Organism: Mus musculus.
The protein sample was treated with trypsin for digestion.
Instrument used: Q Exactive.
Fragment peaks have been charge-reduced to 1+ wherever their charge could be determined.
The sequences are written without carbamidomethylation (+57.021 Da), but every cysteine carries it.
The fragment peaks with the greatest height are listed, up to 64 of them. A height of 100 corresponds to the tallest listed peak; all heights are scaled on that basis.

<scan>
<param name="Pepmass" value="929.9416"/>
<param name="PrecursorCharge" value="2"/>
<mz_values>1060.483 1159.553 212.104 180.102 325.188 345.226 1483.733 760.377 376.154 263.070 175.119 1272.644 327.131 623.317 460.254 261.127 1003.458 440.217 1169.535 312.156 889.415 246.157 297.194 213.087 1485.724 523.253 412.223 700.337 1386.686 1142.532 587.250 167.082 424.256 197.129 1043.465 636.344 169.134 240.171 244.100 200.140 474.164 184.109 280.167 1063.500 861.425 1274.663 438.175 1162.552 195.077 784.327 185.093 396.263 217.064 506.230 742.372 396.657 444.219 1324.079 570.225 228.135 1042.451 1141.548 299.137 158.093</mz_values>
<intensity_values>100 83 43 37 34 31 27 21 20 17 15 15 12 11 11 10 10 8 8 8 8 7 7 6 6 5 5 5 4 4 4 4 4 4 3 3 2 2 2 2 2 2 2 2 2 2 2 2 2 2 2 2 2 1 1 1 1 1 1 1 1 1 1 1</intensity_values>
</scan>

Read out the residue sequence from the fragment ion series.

The precursor at m/z 929.9416, charge 2+, has a neutral mass of 1857.869 Da.

Reading from the C-terminal end, the y series starts at water plus a proton (19.018):
y1 175.119: +156.101 = R
y2 246.157: +71.038 = A
y3 345.226: +99.069 = V
y4 460.254: +115.028 = D
y5 623.317: +163.063 = Y
y6 760.377: +137.060 = H
y7 889.415: +129.038 = E
y8 1003.458: +114.043 = N
y9 1060.483: +57.025 = G
y10 1159.553: +99.070 = V
y11 1272.644: +113.091 = L/I
y12 1386.686: +114.042 = N
y13 1483.733: +97.047 = P
Between the last y ion and the whole peptide (MH+): 375.14 = an unread stretch

Start at 1.007 (a proton) and follow the b series from the N-terminus:
b2 261.127: +260.120 = a gap that may be L/I + M(+15.99), or P + Y (this step gives no order)
b3 376.154: +115.027 = D
b5 587.250: +211.096 = a gap that may be N + P (this step gives no order)
b6 700.337: +113.087 = L/I

That gives [260.120]DPNLVGNEHYDVAR; these steps do not settle the rest. L = Leu or Ile.

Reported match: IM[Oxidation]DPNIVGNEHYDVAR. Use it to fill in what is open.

IM[Oxidation] accounts for the 260.120 gap (calc. 260.119).
Total: 1857.868 Da calculated, 1857.869 Da from the precursor.

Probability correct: 0.99
Annotated peaks: y(1)-NH3+ = 158.09, y(1)+ = 175.12, int. PN-CO = 184.11, int. DP-CO = 185.09, b(2)-CH4SO+ = 197.13, int. NI-CO = 200.14, int. PN = 212.10, int. DP = 213.09, int. NI = 228.14, y(2)+ = 246.16, b(2)+ = 261.13, int. M[Oxidation]D = 263.07, b(3)-CH4SO+ = 312.16, int. PNI = 325.19, int. DPN = 327.13, y(3)+ = 345.23, b(3)+ = 376.15, int. PNIV = 424.26, int. GNEH = 438.18, int. DPNI = 440.22, y(4)+ = 460.25, int. M[Oxidation]DPN = 474.16, b(5)-CH4SO+ = 523.25, b(5)-NH3+ = 570.23, b(5)+ = 587.25, y(5)+ = 623.32, b(6)+ = 700.34, y(13)++ = 742.37, y(6)+ = 760.38, y(7)+ = 889.42, y(8)+ = 1003.46, y(9)-NH3+ = 1043.47, y(9)+ = 1060.48, y(10)-H2O+ = 1141.55, y(10)-NH3+ = 1142.53, y(10)+ = 1159.55, y(11)+ = 1272.64, y(12)+ = 1386.69, y(13)+ = 1483.73